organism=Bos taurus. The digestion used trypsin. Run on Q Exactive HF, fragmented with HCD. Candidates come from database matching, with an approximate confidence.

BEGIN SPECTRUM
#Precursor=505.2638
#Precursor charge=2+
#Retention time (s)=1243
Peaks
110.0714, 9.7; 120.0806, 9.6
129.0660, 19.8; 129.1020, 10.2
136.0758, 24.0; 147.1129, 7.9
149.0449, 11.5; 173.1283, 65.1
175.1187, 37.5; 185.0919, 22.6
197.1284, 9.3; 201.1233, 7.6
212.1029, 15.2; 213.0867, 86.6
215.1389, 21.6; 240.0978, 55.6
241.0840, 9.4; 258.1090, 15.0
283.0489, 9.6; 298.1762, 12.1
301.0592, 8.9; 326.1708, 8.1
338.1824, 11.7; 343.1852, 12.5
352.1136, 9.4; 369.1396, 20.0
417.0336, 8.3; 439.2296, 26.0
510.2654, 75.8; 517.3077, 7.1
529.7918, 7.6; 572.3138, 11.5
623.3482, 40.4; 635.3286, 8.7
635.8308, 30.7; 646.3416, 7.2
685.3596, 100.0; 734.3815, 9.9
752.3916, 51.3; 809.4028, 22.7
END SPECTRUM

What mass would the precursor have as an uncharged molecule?
Computed: 1008.513 Da. Method: (m/z − 1.00728) × 2.

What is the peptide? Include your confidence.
{"SIYEQELK": 0.95}

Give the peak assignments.
  129.1020 y1-H2O
  136.0758 imm(Y)
  147.1129 y1
  173.1283 a2
  201.1233 b2
  646.3416 y5
  809.4028 y6

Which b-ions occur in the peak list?
b2.

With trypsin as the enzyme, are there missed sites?
Zero.